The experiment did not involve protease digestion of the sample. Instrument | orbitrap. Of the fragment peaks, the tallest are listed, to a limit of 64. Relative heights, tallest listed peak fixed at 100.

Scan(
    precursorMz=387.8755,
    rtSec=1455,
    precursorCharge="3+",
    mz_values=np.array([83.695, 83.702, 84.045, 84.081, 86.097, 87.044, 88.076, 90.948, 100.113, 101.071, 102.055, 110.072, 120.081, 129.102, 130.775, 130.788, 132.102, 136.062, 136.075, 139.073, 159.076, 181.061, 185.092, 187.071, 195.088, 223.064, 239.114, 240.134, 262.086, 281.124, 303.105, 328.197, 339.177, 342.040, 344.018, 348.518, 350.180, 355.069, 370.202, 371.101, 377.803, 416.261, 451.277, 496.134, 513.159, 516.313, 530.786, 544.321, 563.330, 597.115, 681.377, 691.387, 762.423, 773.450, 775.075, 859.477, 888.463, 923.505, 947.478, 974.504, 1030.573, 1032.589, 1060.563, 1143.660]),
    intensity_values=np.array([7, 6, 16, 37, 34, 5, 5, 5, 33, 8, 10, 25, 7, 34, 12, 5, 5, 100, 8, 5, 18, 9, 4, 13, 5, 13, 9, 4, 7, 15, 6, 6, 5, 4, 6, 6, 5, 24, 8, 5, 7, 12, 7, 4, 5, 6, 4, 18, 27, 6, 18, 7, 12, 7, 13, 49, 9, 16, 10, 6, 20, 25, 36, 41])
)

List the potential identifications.
THLEHQQRI
Confidence in the match: near certain
Other contenders: none close

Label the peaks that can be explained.
m/z 84.045: Imm-E-H2O
m/z 86.097: Imm-L/I
m/z 101.071: Imm-Q
m/z 102.055: Imm-E
m/z 110.072: Imm-H
m/z 132.102: y1
m/z 239.114: b2
m/z 416.261: y3
m/z 530.786: y8 2+
m/z 544.321: y4
m/z 681.377: y5
m/z 923.505: y7
m/z 1060.563: y8